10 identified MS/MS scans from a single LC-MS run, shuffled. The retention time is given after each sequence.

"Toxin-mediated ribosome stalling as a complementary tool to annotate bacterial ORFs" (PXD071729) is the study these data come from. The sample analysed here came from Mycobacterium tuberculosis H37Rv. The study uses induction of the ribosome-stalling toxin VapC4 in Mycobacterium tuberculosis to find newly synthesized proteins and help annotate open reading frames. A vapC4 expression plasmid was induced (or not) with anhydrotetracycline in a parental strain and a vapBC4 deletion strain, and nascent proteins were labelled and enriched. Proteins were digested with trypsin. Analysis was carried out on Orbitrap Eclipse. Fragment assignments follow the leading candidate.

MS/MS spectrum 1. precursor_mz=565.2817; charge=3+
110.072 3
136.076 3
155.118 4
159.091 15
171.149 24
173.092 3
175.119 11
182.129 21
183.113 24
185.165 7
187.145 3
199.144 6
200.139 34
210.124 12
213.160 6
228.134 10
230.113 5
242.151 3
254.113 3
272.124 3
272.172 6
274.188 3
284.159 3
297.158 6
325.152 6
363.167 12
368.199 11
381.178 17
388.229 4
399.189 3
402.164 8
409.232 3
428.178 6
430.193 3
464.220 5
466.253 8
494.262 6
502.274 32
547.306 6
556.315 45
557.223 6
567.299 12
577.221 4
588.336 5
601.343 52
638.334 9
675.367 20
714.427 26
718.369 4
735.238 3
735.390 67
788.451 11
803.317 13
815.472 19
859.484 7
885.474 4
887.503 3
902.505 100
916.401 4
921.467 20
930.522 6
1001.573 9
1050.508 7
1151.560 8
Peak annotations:
y1+	175.119
y2+	272.172
y3+	409.232
y4+	466.253
y5+	567.299
y6+	638.334
y7+	735.390
y7++	368.199
y8+	921.467
y9+	1050.508
y10+	1151.560
b2+	199.144
y7-NH3+	718.369
a2+	171.149
internal-ATG	230.113
immonium H	110.072
immonium W	159.091
Possible identities:
1. VVDTQTEWPATGHPR	high
Further peaks fit a co-eluting peptide: QVSTLVNNVR (2+), giving b2+ 228.134, y2+ 274.188, y3+ 388.229, y4+ 502.274, y5+ 601.343, y6+ 714.427, y7+ 815.472, y8+ 902.505, y9+ 1001.573
Eluted at 52.0 min

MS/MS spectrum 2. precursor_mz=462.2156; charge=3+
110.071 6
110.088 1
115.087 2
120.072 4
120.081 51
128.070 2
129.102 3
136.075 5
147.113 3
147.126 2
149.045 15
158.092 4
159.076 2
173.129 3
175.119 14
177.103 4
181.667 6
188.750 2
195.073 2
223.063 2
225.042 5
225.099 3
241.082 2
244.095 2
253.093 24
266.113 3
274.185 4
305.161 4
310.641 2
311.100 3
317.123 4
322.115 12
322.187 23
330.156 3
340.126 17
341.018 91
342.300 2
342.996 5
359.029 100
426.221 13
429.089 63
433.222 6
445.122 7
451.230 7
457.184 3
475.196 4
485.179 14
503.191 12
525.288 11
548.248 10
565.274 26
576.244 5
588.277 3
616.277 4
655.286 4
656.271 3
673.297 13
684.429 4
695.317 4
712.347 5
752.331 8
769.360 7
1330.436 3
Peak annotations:
y1+	175.119
y2+	322.187
y3+	451.230
y4+	565.274
y5+	712.347
y6+	769.360
b2+	253.093
b3+	340.126
b4+	503.191
b5+	616.277
b6+	673.297
y1-NH3+	158.092
y2-NH3+	305.161
y3-H2O+	433.222
y4-NH3+	548.248
y5-NH3+	695.317
y6-NH3+	752.331
b3-H2O+	322.115
b4-H2O+	485.179
b6-H2O+	655.286
a2+	225.099
a4+	475.196
a5+	588.277
internal-NE	244.095
immonium H	110.071
immonium F	120.081
immonium Y	136.075
Possible identities:
1. DHSYLGFNEFR	high
Eluted at 80.9 min

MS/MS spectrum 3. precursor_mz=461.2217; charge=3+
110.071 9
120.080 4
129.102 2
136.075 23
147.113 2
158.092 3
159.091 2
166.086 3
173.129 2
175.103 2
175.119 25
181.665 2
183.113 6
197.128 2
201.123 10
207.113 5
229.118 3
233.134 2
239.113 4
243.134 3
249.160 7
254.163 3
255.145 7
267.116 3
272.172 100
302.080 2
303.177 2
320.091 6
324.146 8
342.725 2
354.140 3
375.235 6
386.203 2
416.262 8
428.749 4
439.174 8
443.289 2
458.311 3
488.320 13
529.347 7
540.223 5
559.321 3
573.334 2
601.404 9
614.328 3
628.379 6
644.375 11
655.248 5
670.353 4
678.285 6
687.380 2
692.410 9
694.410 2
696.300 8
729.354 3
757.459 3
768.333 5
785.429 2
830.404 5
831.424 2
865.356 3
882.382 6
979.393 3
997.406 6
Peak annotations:
y1+	175.119
y2+	272.172
y5+	614.328
y6+	729.354
y7+	830.404
b2+	229.118
b6+	768.333
y1-NH3+	158.092
y2-H2O+	254.163
y2-NH3+	255.145
a2+	201.123
internal-HT	239.113
internal-WH	324.146
internal-HTD	354.140
internal-DWH	439.174
internal-DWHT	540.223
immonium H	110.071
immonium W	159.091
Possible identities:
1. IDWHTDLNDPR	high
Eluted at 63.9 min

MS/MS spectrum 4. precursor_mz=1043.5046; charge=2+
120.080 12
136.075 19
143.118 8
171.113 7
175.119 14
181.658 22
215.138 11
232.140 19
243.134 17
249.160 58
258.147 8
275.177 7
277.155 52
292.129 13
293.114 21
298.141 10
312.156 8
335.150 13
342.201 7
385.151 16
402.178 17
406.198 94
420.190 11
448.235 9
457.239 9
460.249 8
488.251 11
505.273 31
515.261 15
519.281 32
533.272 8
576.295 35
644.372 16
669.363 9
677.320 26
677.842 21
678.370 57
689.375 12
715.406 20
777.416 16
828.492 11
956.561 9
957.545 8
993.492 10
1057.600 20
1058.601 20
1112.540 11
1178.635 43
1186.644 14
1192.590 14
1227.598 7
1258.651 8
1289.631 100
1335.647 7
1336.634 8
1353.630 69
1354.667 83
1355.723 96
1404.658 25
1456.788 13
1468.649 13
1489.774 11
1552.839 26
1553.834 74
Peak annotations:
y1+	175.119
y2+	335.150
y3+	448.235
y5+	576.295
y6+	689.375
y9+	1112.540
y12+	1353.630
y12++	677.320
y13+	1468.649
b2+	277.155
b3+	406.198
b4+	519.281
y12-CH4SO+	1289.631
y13-CH4SO+	1404.658
a2+	249.160
internal-GSF	292.129
internal-VDP	312.156
internal-ELV	342.201
immonium F	120.080
immonium Y	136.075
Possible identities:
1. IYELVDPGSFM[Oxidation]EIGALC[Carbamidomethyl]R	high
Further peaks fit a co-eluting peptide: GLSFGAPTPAETQLAGEIIGR (2+), giving b2+ 171.113, y2+ 232.140, b3+ 258.147, b6+ 533.272, y6+ 644.372, y7+ 715.406, y8+ 828.492, y10+ 1057.600, y11+ 1186.644, y15+ 1552.839
Eluted at 103.5 min

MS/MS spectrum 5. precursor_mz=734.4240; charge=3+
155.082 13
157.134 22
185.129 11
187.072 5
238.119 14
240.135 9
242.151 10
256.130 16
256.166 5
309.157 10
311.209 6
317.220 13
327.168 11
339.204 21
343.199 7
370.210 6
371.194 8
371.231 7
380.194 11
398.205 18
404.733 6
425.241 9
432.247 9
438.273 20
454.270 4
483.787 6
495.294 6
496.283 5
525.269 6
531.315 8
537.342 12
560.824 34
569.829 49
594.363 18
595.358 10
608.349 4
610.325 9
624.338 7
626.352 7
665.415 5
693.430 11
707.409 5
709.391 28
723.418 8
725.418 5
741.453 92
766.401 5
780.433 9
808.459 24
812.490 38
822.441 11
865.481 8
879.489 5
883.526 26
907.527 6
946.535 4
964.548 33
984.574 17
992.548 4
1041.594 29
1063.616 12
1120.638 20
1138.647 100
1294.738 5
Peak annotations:
y3+	317.220
y4+	432.247
y5+	531.315
y7+	741.453
y7++	371.231
y8+	812.490
y9+	883.526
y10+	984.574
y11+	1041.594
y12+	1138.647
y12++	569.829
y14+	1294.738
b2+	185.129
b3+	242.151
b4+	371.194
b7+	610.325
b8+	709.391
b9+	808.459
b10+	907.527
b11+	964.548
b12+	1063.616
y10-H2O++	483.787
y12-H2O+	1120.638
y12-H2O++	560.824
b11-H2O+	946.535
a2+	157.134
a4+	343.199
internal-PG	155.082
internal-GE	187.072
internal-PGT-H2O	238.119
internal-PAA	240.135
internal-PGT	256.130
internal-VVG	256.166
internal-PGTA	327.168
internal-PAAV	339.204
internal-PGTAA	398.205
internal-PLVD	425.241
internal-PAAVV	438.273
internal-PAAVVV	537.342
Possible identities:
1. ALGEPAAVVVGVPGTAAPLVDGLK	high
Eluted at 103.6 min

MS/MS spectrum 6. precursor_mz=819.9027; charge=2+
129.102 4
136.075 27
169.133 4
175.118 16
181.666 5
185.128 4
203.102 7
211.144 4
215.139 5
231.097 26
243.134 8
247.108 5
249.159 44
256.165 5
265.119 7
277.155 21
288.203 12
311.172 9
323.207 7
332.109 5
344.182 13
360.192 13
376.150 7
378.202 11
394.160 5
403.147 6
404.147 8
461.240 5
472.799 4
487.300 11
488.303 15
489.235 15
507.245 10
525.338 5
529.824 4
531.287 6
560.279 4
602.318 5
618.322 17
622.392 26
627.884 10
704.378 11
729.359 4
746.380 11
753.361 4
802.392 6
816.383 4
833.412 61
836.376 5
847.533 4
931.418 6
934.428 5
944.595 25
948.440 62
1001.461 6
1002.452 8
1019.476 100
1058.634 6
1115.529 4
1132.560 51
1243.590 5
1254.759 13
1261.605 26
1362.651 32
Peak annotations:
y1+	175.118
y2+	288.203
y4+	531.287
y5+	618.322
y6+	746.380
y7+	833.412
y8+	948.440
y9+	1019.476
y10+	1132.560
y11+	1261.605
y12+	1362.651
b2+	277.155
b3+	378.202
b4+	507.245
y6-NH3+	729.359
y7-NH3+	816.383
y8-NH3+	931.418
y9-H2O+	1001.461
y9-NH3+	1002.452
y10-NH3+	1115.529
y11-H2O+	1243.590
b3-H2O+	360.192
b4-H2O+	489.235
b5-H2O+	602.318
a2+	249.159
internal-LA	185.128
internal-TE-CO	203.102
internal-EL-CO	215.139
internal-TE	231.097
internal-EL	243.134
internal-YT-H2O	247.108
internal-YT	265.119
internal-TEL	344.182
internal-YTE-H2O	376.150
internal-YTE	394.160
immonium Y	136.075
Possible identities:
1. LYTELADSQSNELR	high
Further peaks fit a co-eluting peptide: AALEPVNPPKPPPAIK (2+), giving b3+ 256.165, y5+ 525.338, y6+ 622.392, y9+ 944.595, y10+ 1058.634, y12+ 1254.759
Eluted at 65.5 min

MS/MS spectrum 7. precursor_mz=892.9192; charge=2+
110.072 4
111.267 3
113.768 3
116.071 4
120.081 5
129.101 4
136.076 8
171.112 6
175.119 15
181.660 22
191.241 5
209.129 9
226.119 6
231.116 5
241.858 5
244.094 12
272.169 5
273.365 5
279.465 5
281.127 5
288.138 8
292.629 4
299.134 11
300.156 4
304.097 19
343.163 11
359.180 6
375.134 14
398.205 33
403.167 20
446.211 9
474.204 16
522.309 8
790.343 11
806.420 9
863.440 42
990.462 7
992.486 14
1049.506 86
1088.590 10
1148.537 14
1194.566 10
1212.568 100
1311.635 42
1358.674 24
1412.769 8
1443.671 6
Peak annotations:
y1+	175.119
y8+	806.420
y9+	863.440
y10+	992.486
y11+	1049.506
y12+	1212.568
y13+	1311.635
b2+	171.112
b4+	343.163
b5+	474.204
y12-H2O+	1194.566
a5+	446.211
internal-MV	231.116
internal-ADG	244.094
internal-GMV	288.138
internal-DGM	304.097
internal-ADGM	375.134
internal-DGMV	403.167
immonium Y	136.076
Possible identities:
1. VADGMVYGEGSSGMGVLR	high
Eluted at 80.7 min

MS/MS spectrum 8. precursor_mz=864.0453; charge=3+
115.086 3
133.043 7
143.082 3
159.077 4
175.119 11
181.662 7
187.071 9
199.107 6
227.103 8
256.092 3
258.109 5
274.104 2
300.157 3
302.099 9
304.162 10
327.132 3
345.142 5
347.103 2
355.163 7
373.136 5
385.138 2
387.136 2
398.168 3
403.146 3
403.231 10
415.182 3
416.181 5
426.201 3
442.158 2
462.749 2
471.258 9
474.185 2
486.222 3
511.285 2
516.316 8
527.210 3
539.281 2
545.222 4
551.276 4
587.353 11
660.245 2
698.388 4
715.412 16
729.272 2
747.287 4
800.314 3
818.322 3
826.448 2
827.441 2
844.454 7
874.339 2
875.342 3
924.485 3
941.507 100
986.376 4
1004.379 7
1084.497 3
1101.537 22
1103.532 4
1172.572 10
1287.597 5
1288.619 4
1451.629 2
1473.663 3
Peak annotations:
y1+	175.119
y2+	304.162
y3+	403.231
y4+	516.316
y5+	587.353
y6+	715.412
y7+	844.454
y8+	941.507
y8++	471.258
y9+	1101.537
y9++	551.276
y10+	1172.572
y11+	1287.597
y13+	1473.663
b2+	143.082
b3+	258.109
b4+	345.142
b5+	416.181
b6+	545.222
b8+	747.287
b9+	818.322
b10+	875.342
b11+	1004.379
y6-NH3+	698.388
y7-H2O+	826.448
y8-NH3+	924.485
y8-NH3++	462.749
b4-H2O+	327.132
b5-H2O+	398.168
b6-H2O+	527.210
b8-H2O+	729.272
b9-H2O+	800.314
b11-H2O+	986.376
a2+	115.086
internal-SA	159.077
internal-AD	187.071
internal-PE-CO	199.107
internal-PE	227.103
internal-ADS-H2O	256.092
internal-ADS	274.104
internal-GEL	300.157
internal-GED	302.099
internal-DAC[Carbamidomethyl]	347.103
internal-PEQ	355.163
internal-DAGE	373.136
internal-C[Carbamidomethyl]PE	387.136
internal-DSAE	403.146
internal-LGED	415.182
internal-PEQA	426.201
internal-PEQAL	539.281
immonium C(cam)	133.043
Possible identities:
1. AADSAESDAGELGEDAC[Carbamidomethyl]PEQALVER	high
Eluted at 77.0 min

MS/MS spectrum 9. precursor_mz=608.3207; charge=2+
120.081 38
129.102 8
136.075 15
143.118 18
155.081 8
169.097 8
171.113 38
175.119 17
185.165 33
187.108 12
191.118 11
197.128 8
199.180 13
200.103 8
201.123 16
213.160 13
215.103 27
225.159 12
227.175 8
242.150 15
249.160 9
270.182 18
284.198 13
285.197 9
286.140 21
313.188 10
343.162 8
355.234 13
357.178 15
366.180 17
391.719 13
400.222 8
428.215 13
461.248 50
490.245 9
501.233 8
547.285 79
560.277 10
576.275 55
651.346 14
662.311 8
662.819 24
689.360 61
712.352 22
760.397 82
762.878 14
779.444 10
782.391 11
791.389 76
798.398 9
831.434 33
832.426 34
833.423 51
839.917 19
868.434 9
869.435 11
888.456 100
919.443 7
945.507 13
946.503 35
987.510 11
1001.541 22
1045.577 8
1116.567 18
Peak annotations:
y1+	175.119
y4+	461.248
y5+	576.275
y6+	689.360
y7+	760.397
y8+	831.434
y9+	888.456
y10+	1001.541
y11+	1116.567
b2+	215.103
a2+	187.108
internal-GAA	200.103
internal-LGA	242.150
internal-DLG	286.140
internal-LGAA	313.188
internal-DLGA	357.178
Possible identities:
1. VDLGAAIDTQGR	high
Further peaks fit a co-eluting peptide: VAVLAVDPSSTR (2+), giving b2+ 171.113, b3+ 270.182, y5+ 547.285, y6+ 662.311, y9+ 945.507
Eluted at 62.6 min

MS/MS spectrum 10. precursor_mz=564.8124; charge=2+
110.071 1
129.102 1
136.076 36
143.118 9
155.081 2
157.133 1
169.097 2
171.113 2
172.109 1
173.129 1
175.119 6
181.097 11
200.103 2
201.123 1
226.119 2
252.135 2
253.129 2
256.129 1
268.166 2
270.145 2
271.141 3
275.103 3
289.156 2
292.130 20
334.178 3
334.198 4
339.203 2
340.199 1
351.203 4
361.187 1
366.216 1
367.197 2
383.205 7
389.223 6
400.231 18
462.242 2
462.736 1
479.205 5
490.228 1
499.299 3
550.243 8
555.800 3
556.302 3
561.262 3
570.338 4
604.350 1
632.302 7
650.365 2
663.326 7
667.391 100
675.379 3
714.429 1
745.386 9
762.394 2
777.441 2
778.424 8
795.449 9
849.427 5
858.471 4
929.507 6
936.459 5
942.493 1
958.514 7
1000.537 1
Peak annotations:
y1+	175.119
y3+	400.231
y4+	499.299
y5+	570.338
y6+	667.391
y6++	334.198
y7+	795.449
y8+	958.514
b2+	171.113
b3+	334.178
y3-NH3+	383.205
y6-NH3+	650.365
y7-NH3+	778.424
a2+	143.118
precursor-NH3++	556.302
internal-PA	169.097
internal-QP	226.119
internal-PAV	268.166
internal-YQ	292.130
immonium Y	136.076
Possible identities:
1. GIYQPAVPQR	high
Eluted at 53.3 min